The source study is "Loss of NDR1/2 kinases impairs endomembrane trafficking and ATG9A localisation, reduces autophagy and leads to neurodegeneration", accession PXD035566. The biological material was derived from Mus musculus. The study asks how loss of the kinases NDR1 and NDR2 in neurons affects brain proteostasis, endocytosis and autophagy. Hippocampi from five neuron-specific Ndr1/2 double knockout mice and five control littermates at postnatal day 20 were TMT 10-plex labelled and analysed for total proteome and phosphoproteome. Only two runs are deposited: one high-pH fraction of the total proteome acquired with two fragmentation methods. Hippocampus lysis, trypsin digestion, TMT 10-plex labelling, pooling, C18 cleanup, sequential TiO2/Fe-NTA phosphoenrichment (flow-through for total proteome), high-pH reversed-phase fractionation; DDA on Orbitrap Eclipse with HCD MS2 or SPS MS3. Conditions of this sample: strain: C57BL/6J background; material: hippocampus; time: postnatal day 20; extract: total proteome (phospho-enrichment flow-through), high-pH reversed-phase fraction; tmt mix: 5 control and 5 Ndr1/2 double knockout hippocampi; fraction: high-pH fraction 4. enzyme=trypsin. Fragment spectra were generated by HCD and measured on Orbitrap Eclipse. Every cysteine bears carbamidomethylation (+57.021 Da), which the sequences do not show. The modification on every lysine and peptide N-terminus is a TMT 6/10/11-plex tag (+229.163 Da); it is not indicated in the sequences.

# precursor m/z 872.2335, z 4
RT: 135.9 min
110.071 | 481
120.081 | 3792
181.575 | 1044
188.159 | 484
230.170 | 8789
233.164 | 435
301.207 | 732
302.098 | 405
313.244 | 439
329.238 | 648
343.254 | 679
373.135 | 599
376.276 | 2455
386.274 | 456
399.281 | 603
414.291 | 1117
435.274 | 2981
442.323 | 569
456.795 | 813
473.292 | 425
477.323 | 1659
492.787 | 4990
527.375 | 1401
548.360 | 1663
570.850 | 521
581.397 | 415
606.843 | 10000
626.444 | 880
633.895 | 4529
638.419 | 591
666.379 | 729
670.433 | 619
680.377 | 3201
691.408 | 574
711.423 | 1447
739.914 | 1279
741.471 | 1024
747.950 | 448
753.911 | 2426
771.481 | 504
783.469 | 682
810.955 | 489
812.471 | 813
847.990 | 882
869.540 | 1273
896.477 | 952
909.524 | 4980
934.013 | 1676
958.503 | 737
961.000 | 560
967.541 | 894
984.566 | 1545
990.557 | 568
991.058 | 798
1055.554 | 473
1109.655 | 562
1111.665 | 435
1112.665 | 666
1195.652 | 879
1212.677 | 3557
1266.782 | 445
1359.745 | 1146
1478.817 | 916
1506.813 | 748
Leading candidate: VLRGVDDLDFFIGDEAIDKPTYATK
Conf.: 99%
Modified residues: only the fixed ones | Elemental formula: C151[13C]12H256N33[15N]3O47 | Calculated mass: 3484.9062 Da | Bonds covered: 19 of 24 | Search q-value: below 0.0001 | From protein: Actin-related protein 3B (Actr3b, Q641P0) | Position in protein: 51-75 | Protein's organism: Mus musculus | Precursor neutral mass: 3484.905 Da | Order not fixed by the main ion series: R3-D6, L8-D9, G13-D14
Peak annotations:
110.071 | 481 = ?
120.081 | 3792 = imm. F
181.575 | 1044 = ?
188.159 | 484 = ?
230.170 | 8789 = cleaved tag
233.164 | 435 = ?
301.207 | 732 = ?
302.098 | 405 = int GDE
313.244 | 439 = ?
329.238 | 648 = b1
343.254 | 679 = ?
373.135 | 599 = int GDEA
376.276 | 2455 = y1
386.274 | 456 = ?
399.281 | 603 = ?
414.291 | 1117 = ?
435.274 | 2981 = b6++
442.323 | 569 = b2
456.795 | 813 = ?
473.292 | 425 = int DK
477.323 | 1659 = y2
492.787 | 4990 = b7++
527.375 | 1401 = ?
548.360 | 1663 = y3
570.850 | 521 = ?
581.397 | 415 = b3-NH3
606.843 | 10000 = b9++
626.444 | 880 = ?
633.895 | 4529 = y7++
638.419 | 591 = b4-NH3
666.379 | 729 = ?
670.433 | 619 = ?
680.377 | 3201 = b10++
691.408 | 574 = y8++
711.423 | 1447 = y4
739.914 | 1279 = ?
741.471 | 1024 = ?
747.950 | 448 = y9++
753.911 | 2426 = b11++
771.481 | 504 = ?
783.469 | 682 = y10++
810.955 | 489 = ?
812.471 | 813 = y5
847.990 | 882 = y11++
869.540 | 1273 = b6
896.477 | 952 = b14++
909.524 | 4980 = y6
934.013 | 1676 = y13++
958.503 | 737 = ?
961.000 | 560 = b15++
967.541 | 894 = b7-NH3
984.566 | 1545 = b7
990.557 | 568 = y14++
991.058 | 798 = y14++ iso1
1055.554 | 473 = ?
1109.655 | 562 = ?
1111.665 | 435 = ?
1112.665 | 666 = ?
1195.652 | 879 = b9-NH3
1212.677 | 3557 = b9
1266.782 | 445 = y7
1359.745 | 1146 = b10
1478.817 | 916 = a11
1506.813 | 748 = b11